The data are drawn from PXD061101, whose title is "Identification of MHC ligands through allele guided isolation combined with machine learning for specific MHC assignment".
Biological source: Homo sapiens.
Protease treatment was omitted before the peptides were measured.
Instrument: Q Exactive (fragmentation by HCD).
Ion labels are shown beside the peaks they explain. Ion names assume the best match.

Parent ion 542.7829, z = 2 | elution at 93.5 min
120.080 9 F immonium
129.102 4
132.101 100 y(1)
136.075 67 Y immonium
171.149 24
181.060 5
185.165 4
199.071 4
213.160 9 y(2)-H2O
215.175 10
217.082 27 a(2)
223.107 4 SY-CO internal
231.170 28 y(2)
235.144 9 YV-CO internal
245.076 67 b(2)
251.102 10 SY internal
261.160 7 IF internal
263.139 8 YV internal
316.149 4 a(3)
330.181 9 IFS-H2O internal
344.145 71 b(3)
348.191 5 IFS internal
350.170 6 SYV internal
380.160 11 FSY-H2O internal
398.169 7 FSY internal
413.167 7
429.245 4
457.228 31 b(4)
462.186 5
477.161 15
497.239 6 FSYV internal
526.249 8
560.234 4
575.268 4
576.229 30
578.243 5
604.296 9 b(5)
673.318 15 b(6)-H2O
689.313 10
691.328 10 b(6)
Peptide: DEVIFSYVL
P(correct): 99%
Formula: C52H77N9O16
Monoisotopic mass: 1083.5488 Da
Error: +2.2 ppm
Backbone bonds with an ion: 7 of 8
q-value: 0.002
Source protein: CUE domain-containing protein 2 (CUEDC2, Q9H467)
Protein's organism: Homo sapiens
Order taken from the database: D1-E2